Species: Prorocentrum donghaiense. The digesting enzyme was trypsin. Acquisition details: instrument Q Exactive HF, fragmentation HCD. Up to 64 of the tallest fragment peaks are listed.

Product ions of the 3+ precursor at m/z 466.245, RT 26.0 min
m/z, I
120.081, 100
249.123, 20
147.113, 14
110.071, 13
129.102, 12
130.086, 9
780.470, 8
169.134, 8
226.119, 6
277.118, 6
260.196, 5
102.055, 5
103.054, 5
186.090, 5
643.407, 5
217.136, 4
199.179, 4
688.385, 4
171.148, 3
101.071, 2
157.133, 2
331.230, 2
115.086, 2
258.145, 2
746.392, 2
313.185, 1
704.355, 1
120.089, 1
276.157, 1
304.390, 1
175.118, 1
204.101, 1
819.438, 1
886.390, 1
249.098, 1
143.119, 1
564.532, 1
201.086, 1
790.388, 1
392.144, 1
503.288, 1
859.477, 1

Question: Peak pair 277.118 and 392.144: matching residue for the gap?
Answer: The spacing of 115.026 matches aspartate (D), whose residue mass is 115.027.

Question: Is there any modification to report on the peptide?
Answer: No modifications to list.

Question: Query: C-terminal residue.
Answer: Lysine, K.

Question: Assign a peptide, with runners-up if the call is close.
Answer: FEDPQHAQLALK - 99%

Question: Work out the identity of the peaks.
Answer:
* 101.071 = imm Q
* 102.055 = imm E
* 110.071 = imm H
* 120.081 = imm F
* 129.102 = y1-H2O
* 130.086 = y1-NH3
* 147.113 = y1
* 226.119 = internal-PQ
* 249.123 = a2
* 260.196 = y2
* 277.118 = b2
* 313.185 = internal-AQL
* 331.230 = y3
* 392.144 = b3
* 503.288 = y9^2
* 643.407 = y6
* 780.470 = y7